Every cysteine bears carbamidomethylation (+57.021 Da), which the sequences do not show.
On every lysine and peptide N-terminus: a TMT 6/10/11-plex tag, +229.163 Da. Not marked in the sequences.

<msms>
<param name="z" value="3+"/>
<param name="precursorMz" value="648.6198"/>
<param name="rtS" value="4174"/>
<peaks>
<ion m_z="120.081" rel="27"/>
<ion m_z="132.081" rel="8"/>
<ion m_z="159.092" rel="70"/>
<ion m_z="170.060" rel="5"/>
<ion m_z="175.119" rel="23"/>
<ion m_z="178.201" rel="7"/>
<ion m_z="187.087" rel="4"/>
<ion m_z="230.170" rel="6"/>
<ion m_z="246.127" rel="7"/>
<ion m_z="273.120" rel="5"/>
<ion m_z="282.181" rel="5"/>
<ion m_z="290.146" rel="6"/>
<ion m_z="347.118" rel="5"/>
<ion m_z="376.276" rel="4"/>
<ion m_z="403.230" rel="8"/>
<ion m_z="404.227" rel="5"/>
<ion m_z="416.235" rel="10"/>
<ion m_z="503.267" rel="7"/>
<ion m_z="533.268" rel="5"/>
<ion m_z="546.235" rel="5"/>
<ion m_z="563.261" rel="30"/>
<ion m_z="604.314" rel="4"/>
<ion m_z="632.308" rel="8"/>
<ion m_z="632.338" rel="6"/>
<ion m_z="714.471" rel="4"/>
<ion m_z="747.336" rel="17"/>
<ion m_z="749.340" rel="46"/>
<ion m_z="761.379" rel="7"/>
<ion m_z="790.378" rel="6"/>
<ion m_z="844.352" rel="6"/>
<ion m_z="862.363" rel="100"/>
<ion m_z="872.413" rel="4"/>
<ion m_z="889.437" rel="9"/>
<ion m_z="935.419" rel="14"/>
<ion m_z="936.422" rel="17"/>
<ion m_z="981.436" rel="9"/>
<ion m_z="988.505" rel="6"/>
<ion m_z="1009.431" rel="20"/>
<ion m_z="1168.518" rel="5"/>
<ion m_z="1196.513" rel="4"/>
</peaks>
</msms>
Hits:
#1 GESEDDFWWCIDR - 99%
PTMs: only the fixed ones
Theoretical neutral mass: 1942.8359 Da
Precursor error: +0.9 ppm
Explained intensity: 78%
Bond coverage: 11 of 12
Measured neutral mass: 1942.838 Da
Fragment assignments:
862.36	b6
159.09	imm(W)
749.34	y5
563.26	y4
120.08	imm(F)
175.12	y1
1009.43	b7
747.34	b5
935.42	y6
416.24	b2
981.44	a7
632.31	b4
403.23	y3
503.27	b3
290.15	y2
230.17	intact tag
844.35	b6-H2O
546.24	y4-NH3
347.12	internal WC
273.12	y2-NH3
604.31	a4

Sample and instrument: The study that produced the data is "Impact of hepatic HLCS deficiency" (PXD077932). Taxon: Mus musculus. Recorded for this sample: run type: fraction series; material: liver; genotype: Hlcs floxed; time: 24 h fasted; tmt mix: eGFP-injected control and iCre-injected Hlcs liver knockout; fraction: 20. Peptides were produced with trypsin as the protease. Acquisition: HCD on Orbitrap Fusion Lumos.